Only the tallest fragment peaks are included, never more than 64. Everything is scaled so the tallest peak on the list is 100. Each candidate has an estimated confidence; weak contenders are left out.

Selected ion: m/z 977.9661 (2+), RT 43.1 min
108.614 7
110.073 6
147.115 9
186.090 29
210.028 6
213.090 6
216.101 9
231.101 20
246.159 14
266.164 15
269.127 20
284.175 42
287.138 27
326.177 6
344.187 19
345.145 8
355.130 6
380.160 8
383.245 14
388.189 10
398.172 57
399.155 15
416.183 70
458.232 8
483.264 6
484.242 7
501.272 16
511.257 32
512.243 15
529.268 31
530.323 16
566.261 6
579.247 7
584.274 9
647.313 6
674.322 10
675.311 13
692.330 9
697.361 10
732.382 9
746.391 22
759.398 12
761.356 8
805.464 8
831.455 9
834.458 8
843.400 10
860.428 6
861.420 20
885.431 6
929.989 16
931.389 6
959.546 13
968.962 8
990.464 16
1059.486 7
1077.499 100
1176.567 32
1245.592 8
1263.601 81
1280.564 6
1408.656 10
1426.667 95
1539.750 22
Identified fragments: 1077.499 [y9], 1426.667 [y12], 1263.601 [y11], 416.183 [b4], 398.172 [b4-H2O], 284.175 [y2], 1176.567 [y10], 511.257 [b5-H2O], 529.268 [b5], 186.090 [b2], 287.138 [b3], 1539.750 [y13], 746.391 [y6], 269.127 [b3-H2O], 861.420 [y7], 231.101 [int. TE], 344.187 [int. TEI], 501.272 [a5], 990.464 [y8], 512.243 [b5-NH3], 266.164 [y2-H2O], 399.155 [b4-NH3], 383.245 [y3], 675.311 [b6-NH3], 388.189 [a4], 1408.656 [y12-H2O], 674.322 [b6-H2O], 692.330 [b6], 216.101 [int. NT], 147.115 [y1], 345.145 [int. NTE], 458.232 [int. NTEI], 968.962 [precursor-H2O²⁺], 1245.592 [y11-H2O], 761.356 [b7-H2O], 1059.486 [y9-H2O], 860.428 [b8-H2O], 885.431 [y15²⁺], 110.073 [imm(H)], 213.090 [int. TE-H2O], 326.177 [int. TEI-H2O]
Candidate: ANTEIYSVSEDSEFVHK 99%
PTMs: none | Monoisotopic mass: 1953.8956 Da | Mass error: +11.3 ppm | Matched intensity: 83% | Precursor neutral mass: 1953.918 Da | Order not fixed by the main ion series: A1-N2, S12-F14

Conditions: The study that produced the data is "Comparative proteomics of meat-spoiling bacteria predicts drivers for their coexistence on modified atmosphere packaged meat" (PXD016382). Conditions of this sample: material: bacterial cells; medium: meat simulation medium; time: exponential growth phase. Cleaved with trypsin. Fragment spectra were generated by HCD and measured on Q Exactive HF-X.